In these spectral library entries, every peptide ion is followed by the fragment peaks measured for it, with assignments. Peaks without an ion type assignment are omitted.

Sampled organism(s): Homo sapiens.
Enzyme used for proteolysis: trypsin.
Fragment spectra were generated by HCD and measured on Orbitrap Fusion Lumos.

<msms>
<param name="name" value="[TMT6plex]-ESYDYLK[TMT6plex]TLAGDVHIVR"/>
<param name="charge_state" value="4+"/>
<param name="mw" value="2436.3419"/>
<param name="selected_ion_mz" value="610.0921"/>
<masses>110.07 136.08 175.12 230.17 262.67 274.19 387.27 623.40 720.42 724.34 786.44 795.44 866.48 887.40 907.98</masses>
<heights>7121 7379 3650 10000 1873 1153 2968 1216 5027 4754 1476 1337 3251 1645 1819</heights>
<ion>"immonium H" "immonium Y" "y1" "intact tag" "y4^2" "y2" "y3" "y5" "y6-18" "b4" "b9^2" "y7" "y8" "b5" "b12^2"</ion>
</msms>
Confidence in the match: 99%

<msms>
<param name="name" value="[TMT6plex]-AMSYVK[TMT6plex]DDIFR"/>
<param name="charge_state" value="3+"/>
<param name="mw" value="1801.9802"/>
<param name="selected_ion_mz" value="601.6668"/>
<masses>112.09 120.08 136.08 157.11 158.09 175.12 230.17 233.17 261.16 273.21 301.21 305.16 322.19 404.26 432.25 435.27 501.27 519.28 533.27 550.30 561.33 569.84 588.32 595.66 627.35 642.85 654.35 665.33 675.86 682.34 684.87 686.38 741.41 751.90 753.42 781.41 814.94 1022.58 1121.65 1371.74</masses>
<heights>119 796 496 107 416 2727 2245 108 125 414 957 912 396 155 643 3814 120 887 182 2312 246 741 403 409 2191 184 149 319 163 973 10000 595 1784 1111 153 552 1158 183 158 203</heights>
<ion>"immonium R-17" "immonium F" "immonium Y" "y1-18" "y1-17" "y1" "intact tag" "internal IF-28" "internal IF" "a1" "b1" "y2-17" "y2" "a2" "b2" "y3" "b3-18" "b3" "y4-17" "y4" "y7^2" "b6^2" "internal K[TMT6plex]DD" "p-18^3" "b7^2" "y8^2" "a4" "y5" "b8-18^2" "b4" "b8^2" "y9^2" "b9^2" "y10^2" "a5" "b5" "b10^2" "y6" "y7" "y9"</ion>
</msms>
Confidence in the match: 99%

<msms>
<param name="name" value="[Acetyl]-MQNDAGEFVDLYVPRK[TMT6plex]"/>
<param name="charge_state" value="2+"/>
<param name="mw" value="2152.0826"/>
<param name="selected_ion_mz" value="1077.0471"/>
<masses>120.08 146.06 174.06 230.08 230.17 243.11 254.16 301.11 302.12 358.14 376.28 416.16 429.17 514.16 531.19 532.37 585.19 602.22 612.40 629.43 641.24 659.24 683.41 711.47 728.50 771.26 776.44 788.29 811.96 869.48 874.53 891.56 917.97 926.49 982.01 987.62 990.52 1004.64 1068.05 1068.53 1102.64 1119.67 1218.74 1348.79 1365.80 1494.86 1551.87 1622.91 1737.92</masses>
<heights>601 1110 3061 1139 4707 1674 695 1026 4229 4794 3483 1226 727 1169 5453 732 872 3364 7480 9891 647 1990 3108 1365 3765 1084 2228 1627 10000 942 1010 4059 763 2697 2371 1302 2656 10000 888 3005 945 9486 5083 852 6202 1838 5583 2591 709</heights>
<ion>"immonium F" "a1" "b1" "internal ND" "intact tag" "internal QN" "internal PR" "internal NDA" "b2" "internal QND" "y1" "b3" "internal QNDA" "b4-17" "b4" "y2" "b5-17" "b5" "y3-17" "y3" "b6-18" "b6" "y9^2" "y4-17" "y4" "b7-17" "y11^2" "b7" "y12^2" "y13^2" "y5-17" "y5" "y14-17^2" "y14^2" "y15-17^2" "y6-17" "y15^2" "y6" "p-18^2" "p-17^2" "y7-17" "y7" "y8" "y9-17" "y9" "y10" "y11" "y12" "y13"</ion>
</msms>
Confidence in the match: 99%

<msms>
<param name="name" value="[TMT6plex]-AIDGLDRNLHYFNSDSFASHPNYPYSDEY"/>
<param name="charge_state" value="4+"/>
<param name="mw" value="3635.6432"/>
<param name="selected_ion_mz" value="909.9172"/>
<masses>110.07 120.08 136.08 175.07 182.08 203.07 212.10 217.08 230.17 233.13 245.08 261.12 293.11 301.21 332.11 375.17 414.29 445.58 463.18 499.94 529.32 586.98 599.35 654.33 667.87 683.34 749.40 756.05 773.29 814.45 822.94 830.75 879.96 880.46 901.11 955.45 980.99 1016.00 1024.51 1025.01 1089.53 1098.04 1109.52 1133.55 1168.07 1177.07 1177.57 1236.59 1245.60</masses>
<heights>8274 2176 10000 1479 5165 2279 5151 1915 3458 3601 3397 1887 5788 1841 1547 3687 1332 1806 3687 1471 7045 2501 3142 1835 7469 1504 4830 1259 1649 2370 1451 1291 2041 2610 6693 4413 6257 1820 1355 2508 1408 2550 1487 4075 6447 2673 4707 1156 2503</heights>
<ion>"immonium H" "immonium F" "immonium Y" "internal SD-28" "y1" "internal SD" "internal PN" "internal DE-28" "intact tag" "internal YP-28" "internal DE" "internal YP" "y2-18" "b1" "internal SDE" "internal PNY" "b2" "b10^3" "internal PYSD" "b11^3" "b3" "b13^3" "b9^2" "b15^3" "b10^2" "b16^3" "b11^2" "b18^3" "y6" "b6" "b12^2" "b20^3" "b13^2" "b13^2 M+1" "b22^3" "b23^3" "b15^2" "b16-17^2" "b16^2" "b16^2 M+1" "b17-17^2" "b17^2" "b27^3" "b18^2" "b19-18^2" "b19^2" "b19^2 M+1" "b20-18^2" "b20^2"</ion>
</msms>
Confidence in the match: 99%